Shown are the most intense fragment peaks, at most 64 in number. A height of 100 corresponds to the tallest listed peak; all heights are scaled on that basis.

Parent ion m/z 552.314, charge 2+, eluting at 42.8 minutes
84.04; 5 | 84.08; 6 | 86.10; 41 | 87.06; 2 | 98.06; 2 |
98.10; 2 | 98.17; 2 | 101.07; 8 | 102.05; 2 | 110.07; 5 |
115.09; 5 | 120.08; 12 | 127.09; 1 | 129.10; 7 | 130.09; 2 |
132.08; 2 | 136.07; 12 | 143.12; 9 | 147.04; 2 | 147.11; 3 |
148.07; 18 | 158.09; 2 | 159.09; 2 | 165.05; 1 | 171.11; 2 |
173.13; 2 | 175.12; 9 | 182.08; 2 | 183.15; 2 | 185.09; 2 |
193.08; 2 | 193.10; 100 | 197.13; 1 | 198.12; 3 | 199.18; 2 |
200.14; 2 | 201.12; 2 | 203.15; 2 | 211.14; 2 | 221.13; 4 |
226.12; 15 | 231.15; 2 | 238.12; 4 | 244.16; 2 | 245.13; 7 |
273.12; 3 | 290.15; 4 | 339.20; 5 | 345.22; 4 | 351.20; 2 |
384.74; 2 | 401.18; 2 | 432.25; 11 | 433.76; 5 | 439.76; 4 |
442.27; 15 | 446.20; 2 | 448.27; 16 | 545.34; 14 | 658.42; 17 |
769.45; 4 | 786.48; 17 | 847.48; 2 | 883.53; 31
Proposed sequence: (+57.02)-YPQLLSGIR (confidence 85%)
PTMs: carbamidomethylation on the N-terminus | Bonds covered: 7 of 8 | Observed mass: 1102.613 Da
Annotated peaks:
a1	193.10
imm. L/I	86.10
y8	883.53
y7	786.48
y6	658.42
int. PQ	226.12
y8^2	442.27
y5	545.34
imm. Y	136.07
y4	432.25
y1	175.12
int. GI-CO	143.12
imm. Q	101.07
int. PQL	339.20
y8-NH3^2	433.76
imm. Q-NH3	84.04
y7-NH3	769.45
a2	290.15
y3	345.22
int. PQ-CO	198.12
int. LS	201.12
int. GI	171.11
y7-H2O^2	384.74
int. LS-CO	173.13
b3	446.20
y1-NH3	158.09

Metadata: The sample: material: liver. The proteins underwent trypsin digestion. Acquired with HCD fragmentation.